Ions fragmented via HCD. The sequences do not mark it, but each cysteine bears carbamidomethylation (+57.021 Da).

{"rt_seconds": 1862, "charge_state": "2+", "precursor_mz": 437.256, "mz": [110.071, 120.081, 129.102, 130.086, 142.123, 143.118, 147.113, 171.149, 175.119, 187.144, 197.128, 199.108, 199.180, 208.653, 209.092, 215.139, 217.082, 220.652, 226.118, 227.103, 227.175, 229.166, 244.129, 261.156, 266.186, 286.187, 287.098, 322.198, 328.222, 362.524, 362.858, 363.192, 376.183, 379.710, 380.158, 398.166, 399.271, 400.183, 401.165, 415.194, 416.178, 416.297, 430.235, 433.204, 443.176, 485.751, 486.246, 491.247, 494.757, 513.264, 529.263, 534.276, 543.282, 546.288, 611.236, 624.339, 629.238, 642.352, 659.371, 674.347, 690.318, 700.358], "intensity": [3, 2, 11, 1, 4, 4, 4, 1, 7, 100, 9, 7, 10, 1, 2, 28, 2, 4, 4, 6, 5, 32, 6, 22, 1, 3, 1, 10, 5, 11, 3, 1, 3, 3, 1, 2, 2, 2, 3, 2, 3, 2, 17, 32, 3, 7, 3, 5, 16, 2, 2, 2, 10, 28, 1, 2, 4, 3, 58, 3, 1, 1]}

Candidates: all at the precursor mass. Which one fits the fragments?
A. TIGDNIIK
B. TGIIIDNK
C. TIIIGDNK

Select C (TIIIGDNK). b and y ions matched to peaks: 3 for A, 3 for B and 8 for C.

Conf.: confident, 99%
Fragment annotation:
mz,ion
129.102,y1-H2O
130.086,y1-NH3
147.113,y1
187.144,a2
197.128,b2-H2O
199.180,internal II-CO
215.139,b2
227.175,internal II
244.129,y2-NH3
261.156,y2
287.098,internal GDN
328.222,b3
376.183,y3
400.183,internal IGDN
415.194,y4-H2O
416.178,y4-NH3
433.204,y4
529.263,y5-NH3
546.288,y5
642.352,y6-NH3
659.371,y6